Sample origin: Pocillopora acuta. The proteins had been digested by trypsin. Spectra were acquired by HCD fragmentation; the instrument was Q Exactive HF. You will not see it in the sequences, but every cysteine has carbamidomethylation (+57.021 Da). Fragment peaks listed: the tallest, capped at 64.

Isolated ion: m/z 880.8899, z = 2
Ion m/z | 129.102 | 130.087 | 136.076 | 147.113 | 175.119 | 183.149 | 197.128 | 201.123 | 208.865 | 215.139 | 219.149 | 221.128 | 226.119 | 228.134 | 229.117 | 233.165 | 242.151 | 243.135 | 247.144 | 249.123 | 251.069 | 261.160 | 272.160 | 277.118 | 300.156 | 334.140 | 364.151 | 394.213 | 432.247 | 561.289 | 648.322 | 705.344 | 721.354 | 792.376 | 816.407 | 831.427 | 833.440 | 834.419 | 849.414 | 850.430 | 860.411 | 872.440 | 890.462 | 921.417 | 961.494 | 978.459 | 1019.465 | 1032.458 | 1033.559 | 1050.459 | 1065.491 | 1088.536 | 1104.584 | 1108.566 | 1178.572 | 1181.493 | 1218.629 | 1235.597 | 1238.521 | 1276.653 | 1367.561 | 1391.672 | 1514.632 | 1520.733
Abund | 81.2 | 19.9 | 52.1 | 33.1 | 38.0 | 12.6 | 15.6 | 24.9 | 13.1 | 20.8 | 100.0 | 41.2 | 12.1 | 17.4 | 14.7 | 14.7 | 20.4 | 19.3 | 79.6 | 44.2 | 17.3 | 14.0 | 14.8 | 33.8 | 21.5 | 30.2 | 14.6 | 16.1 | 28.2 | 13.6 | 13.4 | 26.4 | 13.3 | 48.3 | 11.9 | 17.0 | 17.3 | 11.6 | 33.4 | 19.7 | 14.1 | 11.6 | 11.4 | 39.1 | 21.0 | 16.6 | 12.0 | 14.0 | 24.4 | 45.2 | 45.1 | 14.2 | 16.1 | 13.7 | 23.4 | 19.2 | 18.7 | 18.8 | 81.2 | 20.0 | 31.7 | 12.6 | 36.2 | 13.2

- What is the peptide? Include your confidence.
  FVFEGMEESGSEGLDK [0.99]

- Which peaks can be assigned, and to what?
  y(1)-H2O+: 129.102
y(1)-NH3+: 130.087
y(1)+: 147.113
a(2)+: 219.149
b(2)+: 247.144
internal EGL: 300.156
internal FEG: 334.140
b(3)+: 394.213
y(4)+: 432.247
y(5)+: 561.289
y(6)+: 648.322
y(7)+: 705.344
y(8)+: 792.376
y(9)+: 921.417
y(10)-H2O+: 1032.458
y(10)+: 1050.459
y(11)+: 1181.493
y(12)+: 1238.521
y(13)+: 1367.561
y(14)+: 1514.632